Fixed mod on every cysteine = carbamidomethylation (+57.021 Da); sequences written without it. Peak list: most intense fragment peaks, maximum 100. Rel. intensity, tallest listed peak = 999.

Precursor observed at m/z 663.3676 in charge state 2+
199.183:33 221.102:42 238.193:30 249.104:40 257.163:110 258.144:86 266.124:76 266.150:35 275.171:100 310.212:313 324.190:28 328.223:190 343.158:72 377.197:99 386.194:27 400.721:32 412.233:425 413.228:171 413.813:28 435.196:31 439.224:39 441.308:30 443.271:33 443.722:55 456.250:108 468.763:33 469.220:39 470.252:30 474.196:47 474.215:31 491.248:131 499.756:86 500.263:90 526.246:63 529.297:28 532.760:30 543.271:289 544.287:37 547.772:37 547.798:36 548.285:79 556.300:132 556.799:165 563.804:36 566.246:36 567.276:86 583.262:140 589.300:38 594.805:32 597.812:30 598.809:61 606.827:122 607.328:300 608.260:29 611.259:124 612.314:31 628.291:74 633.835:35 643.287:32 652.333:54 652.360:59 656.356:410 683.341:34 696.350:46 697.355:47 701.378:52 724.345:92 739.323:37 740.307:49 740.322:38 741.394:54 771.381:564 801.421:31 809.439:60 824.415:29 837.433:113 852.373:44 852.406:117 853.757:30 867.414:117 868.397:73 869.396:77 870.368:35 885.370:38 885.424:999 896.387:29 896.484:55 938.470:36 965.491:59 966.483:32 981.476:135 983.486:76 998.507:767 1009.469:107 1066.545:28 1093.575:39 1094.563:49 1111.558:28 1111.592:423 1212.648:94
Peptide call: LTLLNDLMHQK (prob. 99%)
Formula: C58H100N16O17S | Backbone bonds with an ion: 9 of 10 | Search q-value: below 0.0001
Fragment annotation: y2 = 275.171; y3 = 412.233; y4 = 543.271; y5 = 656.356; y6 = 771.381; y6²⁺ = 386.194; y7 = 885.424; y8 = 998.507; y8²⁺ = 499.756; y9 = 1111.592; y9²⁺ = 556.300; y10 = 1212.648; y10²⁺ = 606.827; b3 = 328.223; b4 = 441.308; y2-H2O = 257.163; y2-NH3 = 258.144; y4-NH3 = 526.246; y7-H2O = 867.414; y7-NH3 = 868.397; y8-NH3 = 981.476; y8-NH3²⁺ = 491.248; y9-H2O = 1093.575; y9-NH3 = 1094.563; b3-H2O = 310.212; b8-H2O = 896.484; internal HQ = 266.124; y8²⁺ iso1 = 500.263; y9²⁺ iso1 = 556.799; y7-NH3 iso1 = 869.396

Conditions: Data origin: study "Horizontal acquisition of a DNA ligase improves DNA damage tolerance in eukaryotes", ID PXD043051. Organism of origin: Adineta vaga. Recorded for this sample: material: whole animal soluble protein extract. Cleaved with trypsin. Run on timsTOF Pro.